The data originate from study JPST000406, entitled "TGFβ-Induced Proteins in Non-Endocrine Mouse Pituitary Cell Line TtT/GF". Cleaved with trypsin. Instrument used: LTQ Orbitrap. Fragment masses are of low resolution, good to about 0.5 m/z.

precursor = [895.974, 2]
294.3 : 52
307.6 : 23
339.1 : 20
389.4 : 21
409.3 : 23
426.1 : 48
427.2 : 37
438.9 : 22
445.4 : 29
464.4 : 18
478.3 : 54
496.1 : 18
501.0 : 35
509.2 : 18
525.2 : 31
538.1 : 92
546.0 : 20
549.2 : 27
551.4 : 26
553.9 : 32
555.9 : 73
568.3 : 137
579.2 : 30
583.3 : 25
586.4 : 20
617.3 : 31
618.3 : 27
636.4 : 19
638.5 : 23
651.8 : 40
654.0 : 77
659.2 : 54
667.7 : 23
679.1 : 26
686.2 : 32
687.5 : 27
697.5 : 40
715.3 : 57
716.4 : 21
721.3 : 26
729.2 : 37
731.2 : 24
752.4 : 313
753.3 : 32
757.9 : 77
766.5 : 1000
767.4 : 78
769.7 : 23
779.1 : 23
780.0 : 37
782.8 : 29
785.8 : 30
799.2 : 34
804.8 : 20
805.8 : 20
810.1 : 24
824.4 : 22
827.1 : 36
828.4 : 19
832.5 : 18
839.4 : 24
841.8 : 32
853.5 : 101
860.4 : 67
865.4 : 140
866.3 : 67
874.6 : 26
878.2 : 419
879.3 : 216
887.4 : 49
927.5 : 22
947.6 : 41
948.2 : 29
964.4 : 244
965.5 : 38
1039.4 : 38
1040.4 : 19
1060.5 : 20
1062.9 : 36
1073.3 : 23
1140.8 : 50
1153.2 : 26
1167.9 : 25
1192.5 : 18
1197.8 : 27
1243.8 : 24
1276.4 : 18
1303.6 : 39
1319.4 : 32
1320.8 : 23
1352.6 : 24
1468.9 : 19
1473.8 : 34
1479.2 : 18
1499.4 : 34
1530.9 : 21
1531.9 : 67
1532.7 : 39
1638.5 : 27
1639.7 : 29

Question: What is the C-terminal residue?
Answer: R, arginine.

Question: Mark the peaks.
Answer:
y2 +IR(+6)	294.3
y4 +AI	478.3
y5 +C(cam)	638.5
y6 +N	752.4
y7 +I	865.4
y8 +V	964.4
y13	1531.9
y13 2+	766.5
b9	1039.4
y8-NH3	947.6
b3-H2O	339.1
b5-NH3	583.3
y6 M+1	753.3
y7 M+1	866.3
y8 M+1	965.5
b9 M+1	1040.4
y13 M+1	1532.7

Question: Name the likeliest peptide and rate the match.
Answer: {"MQPDQQVVINC(cam)AIIR(+6)": "near certain"}

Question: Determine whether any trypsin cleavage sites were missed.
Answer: Missed sites: 0.

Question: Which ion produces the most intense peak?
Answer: The m/z 766.5 peak is y13 2+, meaning the last 13 residues (PDQQVVINCAIIR), charge 2+.